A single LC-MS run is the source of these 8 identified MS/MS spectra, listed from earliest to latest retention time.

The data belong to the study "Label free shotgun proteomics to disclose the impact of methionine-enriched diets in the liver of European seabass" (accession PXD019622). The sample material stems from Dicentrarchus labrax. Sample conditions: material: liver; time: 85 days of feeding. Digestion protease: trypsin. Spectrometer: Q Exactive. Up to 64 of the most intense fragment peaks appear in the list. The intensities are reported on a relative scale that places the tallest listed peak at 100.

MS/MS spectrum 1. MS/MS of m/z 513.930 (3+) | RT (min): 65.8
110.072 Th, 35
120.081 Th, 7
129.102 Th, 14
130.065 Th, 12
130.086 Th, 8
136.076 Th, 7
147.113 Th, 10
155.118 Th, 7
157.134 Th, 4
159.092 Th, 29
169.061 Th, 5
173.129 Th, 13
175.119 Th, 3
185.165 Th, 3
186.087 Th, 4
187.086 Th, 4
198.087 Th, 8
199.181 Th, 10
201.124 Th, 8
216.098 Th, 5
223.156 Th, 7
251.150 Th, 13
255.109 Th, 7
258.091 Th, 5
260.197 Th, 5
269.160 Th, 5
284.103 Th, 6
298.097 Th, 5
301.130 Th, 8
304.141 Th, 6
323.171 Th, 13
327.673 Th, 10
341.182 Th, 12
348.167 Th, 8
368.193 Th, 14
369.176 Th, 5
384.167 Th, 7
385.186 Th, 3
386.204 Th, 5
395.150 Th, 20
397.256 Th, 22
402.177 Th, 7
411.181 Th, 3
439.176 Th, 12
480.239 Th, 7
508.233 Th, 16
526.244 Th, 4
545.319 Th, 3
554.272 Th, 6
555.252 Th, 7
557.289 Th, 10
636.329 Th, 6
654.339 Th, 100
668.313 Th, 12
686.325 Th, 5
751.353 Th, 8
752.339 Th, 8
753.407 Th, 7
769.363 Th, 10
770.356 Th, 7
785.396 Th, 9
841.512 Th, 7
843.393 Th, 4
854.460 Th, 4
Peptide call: QGSIWNTVPC(+57.02)HLK [almost certain, 99%]
Explained peaks: [(147.113, "y(1)"), (260.197, "y(2)"), (397.256, "y(3)"), (557.289, "y(4)"), (654.339, "y(5)"), (327.673, "y(5)^2"), (753.407, "y(6)"), (854.460, "y(7)"), (186.087, "b(2)"), (386.204, "b(4)"), (686.325, "b(6)"), (129.102, "y(1)-H2O"), (130.086, "y(1)-NH3"), (169.061, "b(2)-NH3"), (255.109, "b(3)-H2O"), (368.193, "b(4)-H2O"), (369.176, "b(4)-NH3"), (554.272, "b(5)-H2O"), (555.252, "b(5)-NH3"), (668.313, "b(6)-H2O"), (769.363, "b(7)-H2O"), (173.129, "int. SI-CO"), (198.087, "int. NT-H2O"), (201.124, "int. SI"), (216.098, "int. NT"), (223.156, "int. HL-CO"), (251.150, "int. HL"), (258.091, "int. PC(+57.02)"), (298.097, "int. C(+57.02)H"), (301.130, "int. WN"), (384.167, "int. WNT-H2O"), (395.150, "int. PC(+57.02)H"), (402.177, "int. WNT"), (411.181, "int. C(+57.02)HL"), (508.233, "int. PC(+57.02)HL"), (110.072, "imm. H"), (159.092, "imm. W")]

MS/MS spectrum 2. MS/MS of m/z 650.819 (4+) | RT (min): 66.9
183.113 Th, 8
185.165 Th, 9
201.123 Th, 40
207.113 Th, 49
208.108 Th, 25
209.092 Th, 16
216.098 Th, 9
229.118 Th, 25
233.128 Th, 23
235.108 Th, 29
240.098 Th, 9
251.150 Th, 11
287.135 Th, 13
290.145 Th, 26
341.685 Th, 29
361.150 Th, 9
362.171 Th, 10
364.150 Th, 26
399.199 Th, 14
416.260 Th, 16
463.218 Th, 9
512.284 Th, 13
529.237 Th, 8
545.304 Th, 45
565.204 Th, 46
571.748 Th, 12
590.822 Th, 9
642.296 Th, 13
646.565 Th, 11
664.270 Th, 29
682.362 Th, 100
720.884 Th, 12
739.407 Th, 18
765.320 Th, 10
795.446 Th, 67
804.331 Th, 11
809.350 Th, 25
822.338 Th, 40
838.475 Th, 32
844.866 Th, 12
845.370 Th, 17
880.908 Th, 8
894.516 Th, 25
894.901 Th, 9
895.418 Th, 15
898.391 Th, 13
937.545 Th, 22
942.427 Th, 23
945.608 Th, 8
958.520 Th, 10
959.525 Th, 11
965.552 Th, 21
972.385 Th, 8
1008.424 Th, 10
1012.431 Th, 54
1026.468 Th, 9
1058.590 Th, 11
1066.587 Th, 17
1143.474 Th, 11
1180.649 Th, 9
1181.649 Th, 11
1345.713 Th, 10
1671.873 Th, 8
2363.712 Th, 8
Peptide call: QPSTTDRENMPYTNAVIHEIQR [highly likely, 90%]
Explained peaks: [(416.260, "y(3)"), (545.304, "y(4)"), (682.362, "y(5)"), (341.685, "y(5)^2"), (795.446, "y(6)"), (894.516, "y(7)"), (965.552, "y(8)"), (1180.649, "y(10)"), (590.822, "y(10)^2"), (720.884, "y(12)^2"), (208.108, "b(2)-H2O"), (209.092, "b(2)-NH3"), (898.391, "b(8)-NH3"), (1012.431, "b(9)-NH3"), (1143.474, "b(10)-NH3"), (571.748, "b(10)-H2O^2"), (809.350, "b(14)-H2O^2"), (844.866, "b(15)-H2O^2"), (894.901, "b(16)-NH3^2"), (646.565, "precursor-NH3^4"), (216.098, "int. TN"), (251.150, "int. IH"), (287.135, "int. TNA"), (362.171, "int. PYT"), (845.370, "b(15)-H2O^2 isotope"), (1181.649, "y(10) isotope")]

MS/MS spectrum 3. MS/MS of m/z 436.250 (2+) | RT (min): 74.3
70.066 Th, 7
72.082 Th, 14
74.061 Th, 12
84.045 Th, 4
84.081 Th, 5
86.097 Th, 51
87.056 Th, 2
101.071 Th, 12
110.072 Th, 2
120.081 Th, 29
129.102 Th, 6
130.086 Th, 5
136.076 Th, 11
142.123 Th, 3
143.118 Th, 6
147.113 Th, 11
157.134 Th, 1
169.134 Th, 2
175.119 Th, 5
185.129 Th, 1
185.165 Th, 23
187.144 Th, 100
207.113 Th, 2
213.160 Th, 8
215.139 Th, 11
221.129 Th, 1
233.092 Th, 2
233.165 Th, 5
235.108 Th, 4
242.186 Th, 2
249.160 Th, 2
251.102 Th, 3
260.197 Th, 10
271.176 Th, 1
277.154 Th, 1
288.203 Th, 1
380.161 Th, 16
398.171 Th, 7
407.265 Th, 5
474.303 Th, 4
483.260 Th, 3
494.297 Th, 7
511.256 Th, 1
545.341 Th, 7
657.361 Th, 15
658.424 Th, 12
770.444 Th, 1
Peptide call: TLYSFIK [almost certain, 99%]
Explained peaks: [(147.113, "y(1)"), (260.197, "y(2)"), (407.265, "y(3)"), (494.297, "y(4)"), (657.361, "y(5)"), (770.444, "y(6)"), (215.139, "b(2)"), (129.102, "y(1)-H2O"), (130.086, "y(1)-NH3"), (242.186, "y(2)-H2O"), (74.061, "a(1)"), (187.144, "a(2)"), (207.113, "int. SF-CO"), (233.092, "int. YS-H2O"), (235.108, "int. SF"), (249.160, "int. LY-CO"), (251.102, "int. YS"), (277.154, "int. LY"), (380.161, "int. YSF-H2O"), (398.171, "int. YSF"), (511.256, "int. LYSF"), (84.081, "imm. K-NH3"), (86.097, "imm. L/I"), (120.081, "imm. F"), (136.076, "imm. Y")]

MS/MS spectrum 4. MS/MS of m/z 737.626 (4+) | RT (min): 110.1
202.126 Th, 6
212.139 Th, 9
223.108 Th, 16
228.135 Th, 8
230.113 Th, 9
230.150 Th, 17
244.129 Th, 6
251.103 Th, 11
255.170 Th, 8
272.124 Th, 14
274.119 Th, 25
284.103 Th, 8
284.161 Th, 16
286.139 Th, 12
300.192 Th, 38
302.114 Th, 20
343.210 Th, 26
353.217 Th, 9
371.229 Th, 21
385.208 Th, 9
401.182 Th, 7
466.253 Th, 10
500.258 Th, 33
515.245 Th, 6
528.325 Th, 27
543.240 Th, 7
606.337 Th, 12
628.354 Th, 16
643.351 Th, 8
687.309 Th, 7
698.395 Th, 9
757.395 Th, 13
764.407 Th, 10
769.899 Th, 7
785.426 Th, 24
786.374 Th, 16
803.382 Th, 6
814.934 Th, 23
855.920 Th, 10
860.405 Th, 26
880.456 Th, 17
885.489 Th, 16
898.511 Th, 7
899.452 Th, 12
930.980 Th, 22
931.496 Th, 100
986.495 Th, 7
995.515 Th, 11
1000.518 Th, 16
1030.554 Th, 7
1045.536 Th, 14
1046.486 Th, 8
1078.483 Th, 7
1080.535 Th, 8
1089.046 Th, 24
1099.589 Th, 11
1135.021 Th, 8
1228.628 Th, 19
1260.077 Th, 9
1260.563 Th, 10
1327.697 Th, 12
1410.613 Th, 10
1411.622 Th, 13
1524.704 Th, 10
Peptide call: SIVAVDWSTQTMTSLVEVDKEKPNNR [almost certain, 99%]
Explained peaks: [(500.258, "y(4)"), (628.354, "y(5)"), (757.395, "y(6)"), (885.489, "y(7)"), (1000.518, "y(8)"), (1099.589, "y(9)"), (1228.628, "y(10)"), (1327.697, "y(11)"), (764.407, "y(13)^2"), (814.934, "y(14)^2"), (880.456, "y(15)^2"), (930.980, "y(16)^2"), (1045.536, "y(18)^2"), (1089.046, "y(19)^2"), (300.192, "b(3)"), (371.229, "b(4)"), (986.495, "y(17)-NH3^2"), (1080.535, "y(19)-NH3^2"), (353.217, "b(4)-H2O"), (286.139, "int. AVD"), (385.208, "int. VAVD"), (401.182, "int. VDW")]

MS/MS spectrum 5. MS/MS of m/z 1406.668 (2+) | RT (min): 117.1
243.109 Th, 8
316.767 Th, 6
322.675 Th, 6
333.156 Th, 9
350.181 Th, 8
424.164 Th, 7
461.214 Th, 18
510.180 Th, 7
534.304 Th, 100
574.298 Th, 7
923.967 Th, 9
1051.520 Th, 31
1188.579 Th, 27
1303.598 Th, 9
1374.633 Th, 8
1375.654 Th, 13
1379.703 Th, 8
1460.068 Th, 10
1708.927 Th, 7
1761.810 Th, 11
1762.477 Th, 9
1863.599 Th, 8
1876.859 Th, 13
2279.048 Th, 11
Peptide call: FANQILSYGSELDADHPGFTDPVYR [highly likely, 90%]
Explained peaks: [(534.304, "y(4)"), (1051.520, "y(9)"), (1188.579, "y(10)"), (1303.598, "y(11)"), (1374.633, "y(12)"), (333.156, "b(3)"), (461.214, "b(4)"), (574.298, "b(5)"), (1761.810, "b(16)"), (243.109, "int. NQ")]

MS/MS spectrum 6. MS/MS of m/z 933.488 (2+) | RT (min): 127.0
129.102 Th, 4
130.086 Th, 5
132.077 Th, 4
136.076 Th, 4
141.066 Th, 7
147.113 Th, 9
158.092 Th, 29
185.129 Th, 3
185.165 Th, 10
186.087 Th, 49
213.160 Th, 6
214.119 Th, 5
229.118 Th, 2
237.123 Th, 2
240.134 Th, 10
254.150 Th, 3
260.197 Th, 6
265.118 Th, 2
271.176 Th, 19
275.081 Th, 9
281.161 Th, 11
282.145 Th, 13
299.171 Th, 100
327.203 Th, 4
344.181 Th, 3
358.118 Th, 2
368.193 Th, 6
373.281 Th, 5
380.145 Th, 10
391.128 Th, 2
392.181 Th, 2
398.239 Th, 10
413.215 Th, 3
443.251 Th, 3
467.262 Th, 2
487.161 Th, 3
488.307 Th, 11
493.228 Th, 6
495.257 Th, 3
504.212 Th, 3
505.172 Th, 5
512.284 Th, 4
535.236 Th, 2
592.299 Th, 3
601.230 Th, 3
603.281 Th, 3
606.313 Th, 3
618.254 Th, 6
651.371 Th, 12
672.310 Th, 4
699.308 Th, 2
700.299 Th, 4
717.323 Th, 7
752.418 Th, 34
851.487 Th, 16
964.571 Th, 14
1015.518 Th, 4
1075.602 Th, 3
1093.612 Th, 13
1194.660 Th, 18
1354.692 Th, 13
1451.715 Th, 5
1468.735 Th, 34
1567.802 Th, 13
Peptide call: NALVNC(+57.02)TELVTYDLIK [almost certain, 99%]
Explained peaks: [(147.113, "y(1)"), (260.197, "y(2)"), (373.281, "y(3)"), (488.307, "y(4)"), (651.371, "y(5)"), (752.418, "y(6)"), (851.487, "y(7)"), (964.571, "y(8)"), (1093.612, "y(9)"), (1194.660, "y(10)"), (1354.692, "y(11)"), (1468.735, "y(12)"), (1567.802, "y(13)"), (186.087, "b(2)"), (299.171, "b(3)"), (398.239, "b(4)"), (512.284, "b(5)"), (672.310, "b(6)"), (129.102, "y(1)-H2O"), (130.086, "y(1)-NH3"), (1075.602, "y(9)-H2O"), (1451.715, "y(12)-NH3"), (281.161, "b(3)-H2O"), (282.145, "b(3)-NH3"), (495.257, "b(5)-NH3"), (158.092, "a(2)"), (271.176, "a(3)"), (185.129, "int. AL"), (185.165, "int. LV-CO"), (213.160, "int. LV"), (214.119, "int. VN"), (229.118, "int. DL"), (237.123, "int. TY-CO"), (265.118, "int. TY"), (275.081, "int. NC(+57.02)"), (327.203, "int. LVN"), (344.181, "int. TEL"), (380.145, "int. TYD"), (391.128, "int. C(+57.02)TE"), (392.181, "int. YDL"), (443.251, "int. TELV"), (493.228, "int. TYDL"), (504.212, "int. C(+57.02)TEL"), (505.172, "int. NC(+57.02)TE"), (136.076, "imm. Y")]

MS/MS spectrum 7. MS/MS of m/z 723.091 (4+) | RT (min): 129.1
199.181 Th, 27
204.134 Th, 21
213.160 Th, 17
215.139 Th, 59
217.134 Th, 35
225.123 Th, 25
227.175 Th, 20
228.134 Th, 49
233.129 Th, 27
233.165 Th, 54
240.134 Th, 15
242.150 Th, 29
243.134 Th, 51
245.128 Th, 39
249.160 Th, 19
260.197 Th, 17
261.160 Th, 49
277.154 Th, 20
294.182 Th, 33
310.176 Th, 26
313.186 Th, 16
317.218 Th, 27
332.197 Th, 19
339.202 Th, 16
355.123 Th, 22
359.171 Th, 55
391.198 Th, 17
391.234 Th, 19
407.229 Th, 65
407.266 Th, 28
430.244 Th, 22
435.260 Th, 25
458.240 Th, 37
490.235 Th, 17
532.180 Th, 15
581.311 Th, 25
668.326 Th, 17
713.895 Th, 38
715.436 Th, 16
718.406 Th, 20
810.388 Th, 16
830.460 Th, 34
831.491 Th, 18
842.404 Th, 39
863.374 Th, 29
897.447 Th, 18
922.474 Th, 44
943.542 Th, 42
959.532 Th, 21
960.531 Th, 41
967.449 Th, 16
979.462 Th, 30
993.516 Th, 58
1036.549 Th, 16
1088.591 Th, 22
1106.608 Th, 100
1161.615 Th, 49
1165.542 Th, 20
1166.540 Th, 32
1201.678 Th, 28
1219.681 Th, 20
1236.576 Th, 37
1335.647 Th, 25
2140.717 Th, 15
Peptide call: LFAC(+57.02)QQDFSPFNVVAWHGNYTPYK [highly likely, 90%]
Explained peaks: [(310.176, "y(2)"), (407.229, "y(3)"), (842.404, "y(7)"), (979.462, "y(8)"), (490.235, "y(8)^2"), (1165.542, "y(9)"), (1236.576, "y(10)"), (1335.647, "y(11)"), (668.326, "y(11)^2"), (261.160, "b(2)"), (332.197, "b(3)"), (863.374, "b(7)"), (233.165, "a(2)"), (313.186, "int. NVV"), (359.171, "int. PFN"), (458.240, "int. PFNV"), (532.180, "int. C(+57.02)QQD")]

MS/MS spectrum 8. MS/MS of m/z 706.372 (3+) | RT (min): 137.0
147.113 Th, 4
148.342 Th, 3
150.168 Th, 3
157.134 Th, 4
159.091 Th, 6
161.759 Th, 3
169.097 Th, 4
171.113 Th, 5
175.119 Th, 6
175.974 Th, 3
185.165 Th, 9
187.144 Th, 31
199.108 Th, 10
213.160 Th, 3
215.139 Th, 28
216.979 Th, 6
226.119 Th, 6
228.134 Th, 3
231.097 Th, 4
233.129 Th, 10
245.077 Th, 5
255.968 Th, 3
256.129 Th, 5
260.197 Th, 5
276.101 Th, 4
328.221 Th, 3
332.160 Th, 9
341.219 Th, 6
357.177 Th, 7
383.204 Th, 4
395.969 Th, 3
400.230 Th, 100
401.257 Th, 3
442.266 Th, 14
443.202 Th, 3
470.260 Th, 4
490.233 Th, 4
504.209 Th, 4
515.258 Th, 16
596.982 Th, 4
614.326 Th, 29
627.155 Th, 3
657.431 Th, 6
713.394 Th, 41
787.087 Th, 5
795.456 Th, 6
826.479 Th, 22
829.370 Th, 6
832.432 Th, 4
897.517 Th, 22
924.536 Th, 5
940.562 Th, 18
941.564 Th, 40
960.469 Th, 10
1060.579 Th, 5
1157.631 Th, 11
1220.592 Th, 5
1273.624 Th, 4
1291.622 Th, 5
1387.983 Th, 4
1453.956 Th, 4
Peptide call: TLISGMIDEPYAIVVDPQR [almost certain, 99%]
Explained peaks: [(175.119, "y(1)"), (400.230, "y(3)"), (515.258, "y(4)"), (614.326, "y(5)"), (713.394, "y(6)"), (826.479, "y(7)"), (897.517, "y(8)"), (1060.579, "y(9)"), (1157.631, "y(10)"), (215.139, "b(2)"), (328.221, "b(3)"), (960.469, "b(9)"), (1220.592, "b(11)"), (1291.622, "b(12)"), (383.204, "y(3)-NH3"), (1273.624, "b(12)-H2O"), (187.144, "a(2)"), (185.165, "int. IV-CO"), (213.160, "int. IV"), (226.119, "int. PQ"), (245.077, "int. DE"), (276.101, "int. SGM"), (332.160, "int. PYA")]